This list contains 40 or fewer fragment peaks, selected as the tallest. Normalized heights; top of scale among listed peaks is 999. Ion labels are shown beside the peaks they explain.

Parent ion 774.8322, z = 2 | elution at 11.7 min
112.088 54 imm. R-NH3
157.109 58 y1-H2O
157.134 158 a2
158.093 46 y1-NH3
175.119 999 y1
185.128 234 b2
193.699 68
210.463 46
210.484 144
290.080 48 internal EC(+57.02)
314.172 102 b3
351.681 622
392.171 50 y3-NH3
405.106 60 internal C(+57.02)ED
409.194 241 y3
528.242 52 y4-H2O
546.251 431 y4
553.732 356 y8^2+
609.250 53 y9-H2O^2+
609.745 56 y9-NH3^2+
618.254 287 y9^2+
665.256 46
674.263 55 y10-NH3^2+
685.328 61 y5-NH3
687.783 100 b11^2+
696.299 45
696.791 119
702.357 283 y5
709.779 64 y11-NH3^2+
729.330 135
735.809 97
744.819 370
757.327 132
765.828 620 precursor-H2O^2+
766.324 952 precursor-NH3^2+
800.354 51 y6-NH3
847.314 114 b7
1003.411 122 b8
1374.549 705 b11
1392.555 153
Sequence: LAEEC(+57.02)EDRHN(-17.03)HR
Probability: 0.75
Close rivals: none of these (prob. 0.25)

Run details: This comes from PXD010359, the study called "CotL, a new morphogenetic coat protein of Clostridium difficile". The sample is from Clostridioides difficile 630. Experimental condition: strain: 630; material: spores; extract: total spore proteins, urea 8 M. Enzyme: trypsin. The peptide ions were fragmented by HCD; the mass spectrometer was Q Exactive HF.